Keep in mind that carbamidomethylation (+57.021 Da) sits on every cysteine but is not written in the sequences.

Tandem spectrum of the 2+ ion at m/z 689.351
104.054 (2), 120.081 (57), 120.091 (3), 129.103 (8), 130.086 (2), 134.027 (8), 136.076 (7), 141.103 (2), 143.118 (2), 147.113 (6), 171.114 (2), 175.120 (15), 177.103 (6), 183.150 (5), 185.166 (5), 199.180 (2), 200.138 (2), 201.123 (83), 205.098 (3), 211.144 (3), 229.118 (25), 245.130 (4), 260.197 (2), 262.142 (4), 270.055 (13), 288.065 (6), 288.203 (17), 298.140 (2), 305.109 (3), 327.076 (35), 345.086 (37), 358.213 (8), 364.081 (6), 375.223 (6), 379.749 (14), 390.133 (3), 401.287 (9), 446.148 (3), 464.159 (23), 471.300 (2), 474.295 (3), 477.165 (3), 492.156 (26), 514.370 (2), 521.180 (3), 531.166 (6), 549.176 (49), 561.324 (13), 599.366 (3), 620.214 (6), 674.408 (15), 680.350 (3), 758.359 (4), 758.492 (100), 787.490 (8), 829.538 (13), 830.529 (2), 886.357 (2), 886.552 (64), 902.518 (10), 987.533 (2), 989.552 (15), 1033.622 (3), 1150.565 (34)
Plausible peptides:
  DICSDILSVLDK: 0.99
Chemical formula: C58H100N14O22S; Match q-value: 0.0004; Protein match: 14-3-3 protein epsilon (PSYICH_LOCUS3145, A0A9P0CH04); Taxon: Psylliodes chrysocephalus
Marked peaks:
- 129.103: y1-H2O
- 130.086: y1-NH3
- 147.113: y1
- 201.123: a2
- 229.118: b2
- 262.142: y2
- 375.223: y3
- 474.295: y4
- 561.324: y5
- 674.408: y6
- 680.350: precursor-H2O++
- 787.490: y7
- 902.518: y8
- 989.552: y9

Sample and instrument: The sample was sourced from Psylliodes chrysocephalus. Conditions of this sample: material: whole body, adult females (pool of 4). The digest was prepared with trypsin. Instrument and fragmentation method: Q Exactive, HCD.